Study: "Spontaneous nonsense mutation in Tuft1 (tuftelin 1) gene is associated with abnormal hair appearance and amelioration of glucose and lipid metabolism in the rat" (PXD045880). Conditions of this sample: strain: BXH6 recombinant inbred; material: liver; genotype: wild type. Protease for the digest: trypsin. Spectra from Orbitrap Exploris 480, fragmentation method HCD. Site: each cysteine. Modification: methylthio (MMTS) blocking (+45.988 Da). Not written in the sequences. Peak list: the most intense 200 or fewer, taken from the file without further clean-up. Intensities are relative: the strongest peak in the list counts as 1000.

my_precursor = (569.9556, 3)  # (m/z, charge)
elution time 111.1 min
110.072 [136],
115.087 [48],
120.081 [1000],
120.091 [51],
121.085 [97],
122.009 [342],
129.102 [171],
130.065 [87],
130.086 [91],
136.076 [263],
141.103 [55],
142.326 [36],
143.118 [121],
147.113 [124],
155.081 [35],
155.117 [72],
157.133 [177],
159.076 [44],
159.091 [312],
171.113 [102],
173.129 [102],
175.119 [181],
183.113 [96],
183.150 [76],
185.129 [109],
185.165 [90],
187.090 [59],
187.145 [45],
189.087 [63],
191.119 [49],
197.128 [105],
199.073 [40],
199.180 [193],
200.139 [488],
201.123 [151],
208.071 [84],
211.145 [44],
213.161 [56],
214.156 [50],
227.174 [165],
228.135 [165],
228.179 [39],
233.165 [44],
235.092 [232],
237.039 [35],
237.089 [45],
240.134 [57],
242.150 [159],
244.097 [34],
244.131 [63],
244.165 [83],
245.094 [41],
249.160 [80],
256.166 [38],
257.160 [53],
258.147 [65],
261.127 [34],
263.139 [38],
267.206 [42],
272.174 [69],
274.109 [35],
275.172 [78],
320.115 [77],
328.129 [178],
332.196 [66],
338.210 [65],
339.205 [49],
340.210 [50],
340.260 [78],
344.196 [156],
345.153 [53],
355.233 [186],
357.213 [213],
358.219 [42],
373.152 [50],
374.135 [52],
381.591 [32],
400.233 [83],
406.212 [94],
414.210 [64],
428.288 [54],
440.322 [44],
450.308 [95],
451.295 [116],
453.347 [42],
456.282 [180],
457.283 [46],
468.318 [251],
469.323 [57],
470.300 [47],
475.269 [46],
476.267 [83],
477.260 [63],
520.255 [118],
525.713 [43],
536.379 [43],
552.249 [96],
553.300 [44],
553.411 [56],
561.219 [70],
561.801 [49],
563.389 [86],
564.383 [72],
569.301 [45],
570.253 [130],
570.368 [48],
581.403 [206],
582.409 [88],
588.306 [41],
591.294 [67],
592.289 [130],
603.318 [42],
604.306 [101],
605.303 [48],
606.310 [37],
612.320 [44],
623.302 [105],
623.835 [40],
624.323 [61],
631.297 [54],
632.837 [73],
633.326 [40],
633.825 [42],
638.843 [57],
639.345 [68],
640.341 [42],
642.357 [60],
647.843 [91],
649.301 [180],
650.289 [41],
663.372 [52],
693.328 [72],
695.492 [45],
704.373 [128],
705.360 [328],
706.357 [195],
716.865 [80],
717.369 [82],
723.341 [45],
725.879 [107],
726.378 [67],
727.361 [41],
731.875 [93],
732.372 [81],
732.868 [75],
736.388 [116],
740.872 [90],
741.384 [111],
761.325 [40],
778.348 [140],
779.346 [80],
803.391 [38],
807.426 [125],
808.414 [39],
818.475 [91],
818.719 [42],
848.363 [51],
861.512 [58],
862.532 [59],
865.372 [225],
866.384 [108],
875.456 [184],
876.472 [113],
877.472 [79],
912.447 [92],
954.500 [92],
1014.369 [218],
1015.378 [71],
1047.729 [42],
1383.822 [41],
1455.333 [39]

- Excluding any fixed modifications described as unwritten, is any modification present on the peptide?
  No, none to report.

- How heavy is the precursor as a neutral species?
  The expression (m/z − 1.00728) × 3 evaluates to 1706.845 Da.

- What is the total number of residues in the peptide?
  The peptide has 14 residues.

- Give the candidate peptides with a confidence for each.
  QLILLLCSEENMQK
Assignment confidence: 0.99

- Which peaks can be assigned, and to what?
  147.113 [y1]; 275.172 [y2]; 406.212 [y3]; 520.255 [y4]; 649.301 [y5]; 778.348 [y6]; 865.372 [y7]; 1014.369 [y8]; 242.150 [b2]; 355.233 [b3]; 468.318 [b4]; 581.403 [b5]; 129.102 [y1-18]; 130.086 [y1-17]; 257.160 [y2-18]; 258.147 [y2-17]; 338.210 [b3-17]; 450.308 [b4-18]; 451.295 [b4-17]; 563.389 [b5-18]; 214.156 [a2]; 440.322 [a4]; 553.411 [a5]; 340.260 [LIL internal]; 453.347 [LILL internal]; 469.323 [b4 isotope]; 582.409 [b5 isotope]; 779.346 [y6 isotope]; 1015.378 [y8 isotope]

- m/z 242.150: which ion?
  You are looking at b2 at m/z 242.150, which corresponds to the first 2 residues (QL), charge 1+.